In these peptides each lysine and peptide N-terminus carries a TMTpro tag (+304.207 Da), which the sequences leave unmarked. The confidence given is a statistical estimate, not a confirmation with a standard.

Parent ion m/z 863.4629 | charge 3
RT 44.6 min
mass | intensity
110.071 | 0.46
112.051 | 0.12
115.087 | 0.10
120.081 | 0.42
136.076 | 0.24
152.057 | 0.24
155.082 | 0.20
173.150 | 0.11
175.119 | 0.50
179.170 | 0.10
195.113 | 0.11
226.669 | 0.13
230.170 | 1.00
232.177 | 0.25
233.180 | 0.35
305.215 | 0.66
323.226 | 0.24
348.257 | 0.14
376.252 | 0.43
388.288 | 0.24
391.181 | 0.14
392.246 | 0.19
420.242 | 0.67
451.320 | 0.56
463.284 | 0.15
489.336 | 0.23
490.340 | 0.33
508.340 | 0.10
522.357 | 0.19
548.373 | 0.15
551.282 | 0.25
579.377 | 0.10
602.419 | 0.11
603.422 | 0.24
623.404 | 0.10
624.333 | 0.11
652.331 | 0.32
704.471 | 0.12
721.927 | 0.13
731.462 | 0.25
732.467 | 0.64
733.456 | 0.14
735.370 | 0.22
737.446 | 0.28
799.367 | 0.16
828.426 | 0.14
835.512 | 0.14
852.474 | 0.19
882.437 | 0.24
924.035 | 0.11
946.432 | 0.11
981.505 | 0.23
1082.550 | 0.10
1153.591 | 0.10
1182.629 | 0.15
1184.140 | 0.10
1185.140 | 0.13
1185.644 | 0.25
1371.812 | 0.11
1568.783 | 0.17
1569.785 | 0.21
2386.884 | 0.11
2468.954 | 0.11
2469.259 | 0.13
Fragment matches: {"y1": 451.32, "y2": 522.36, "y3": 623.40, "y4": 737.45, "y5": 852.47, "y7": 1371.81, "y8 2+": 721.93, "b1": 420.24, "b2": 551.28, "b3": 652.33, "b4": 799.37, "b5": 946.43, "b4-CH4SO": 735.37, "b5-CH4SO": 882.44, "b6-CH4SO": 981.51, "b7-CH4SO": 1082.55, "b8-CH4SO": 1153.59, "a1": 392.25, "a3": 624.33, "imm. F": 120.08, "whole tag": 305.22}
Call: DMTM[Oxidation]FVTASKDNTAK
Probability correct: 0.99
Chemical formula: C93[13C]21H189N21[15N]6O35S2; Precursor mass error: -5.4 ppm; Bonds covered: 12 of 14

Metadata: The sample material stems from Homo sapiens. Experimental condition: strain: LNCaP; material: nuclear lysate. The protein sample was treated with trypsin for digestion. Recorded with HCD fragmentation (instrument: Orbitrap Exploris 480).